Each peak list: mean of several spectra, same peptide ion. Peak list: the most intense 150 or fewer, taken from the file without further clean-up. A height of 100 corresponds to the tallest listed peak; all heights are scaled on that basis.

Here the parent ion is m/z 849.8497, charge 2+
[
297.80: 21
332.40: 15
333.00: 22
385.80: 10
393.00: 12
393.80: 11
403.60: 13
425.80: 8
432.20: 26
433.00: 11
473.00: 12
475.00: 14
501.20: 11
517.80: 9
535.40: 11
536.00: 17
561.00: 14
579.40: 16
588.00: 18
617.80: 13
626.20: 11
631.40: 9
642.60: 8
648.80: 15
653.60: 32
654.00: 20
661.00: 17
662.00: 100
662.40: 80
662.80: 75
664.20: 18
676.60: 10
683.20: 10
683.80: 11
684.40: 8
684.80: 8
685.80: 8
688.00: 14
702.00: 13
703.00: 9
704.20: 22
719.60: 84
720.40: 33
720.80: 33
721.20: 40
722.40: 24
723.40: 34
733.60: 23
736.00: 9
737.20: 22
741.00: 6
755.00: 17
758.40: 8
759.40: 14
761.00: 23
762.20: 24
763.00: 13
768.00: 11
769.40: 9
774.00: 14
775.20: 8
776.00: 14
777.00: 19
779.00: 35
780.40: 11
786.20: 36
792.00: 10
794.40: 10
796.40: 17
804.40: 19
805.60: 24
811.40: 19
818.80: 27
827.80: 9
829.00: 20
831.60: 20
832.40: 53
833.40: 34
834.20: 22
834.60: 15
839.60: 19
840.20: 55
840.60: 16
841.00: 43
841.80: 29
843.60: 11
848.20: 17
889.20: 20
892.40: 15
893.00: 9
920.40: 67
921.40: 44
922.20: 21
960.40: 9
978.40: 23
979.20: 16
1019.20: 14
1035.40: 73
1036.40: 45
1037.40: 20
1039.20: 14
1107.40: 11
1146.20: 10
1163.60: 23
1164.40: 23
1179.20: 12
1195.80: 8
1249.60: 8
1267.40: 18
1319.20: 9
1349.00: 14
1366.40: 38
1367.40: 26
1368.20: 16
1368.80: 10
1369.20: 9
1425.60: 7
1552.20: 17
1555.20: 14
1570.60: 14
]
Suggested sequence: MEDC(+57.02)KDAQC(+57.02)EVWK
Probability: 0.99
Other candidates: none
Mods: carbamidomethylation on C4 and carbamidomethylation on C9 | Elemental formula: C69H107N19O25S3 | Share of listed intensity explained: 27% | Residues the ladder does not order: M1-E2, A7-Q8, C9-E10, W12-K13
Peak labels:
mz,ion
333.00,y2
432.20,y3
536.00,b4
662.40,y10^2+
664.20,b5
704.20,y5-NH3
719.60,y11^2+
721.20,y5
762.20,b6-NH3
920.40,y7
921.40,y7 M+1
1035.40,y8
1036.40,y8 M+1
1163.60,y9
1267.40,b10
1366.40,b11
1367.40,b11 M+1

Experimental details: Sample species: Danio rerio. Fragmentation was carried out by CID. Expect fragment mass errors of up to 0.5 m/z.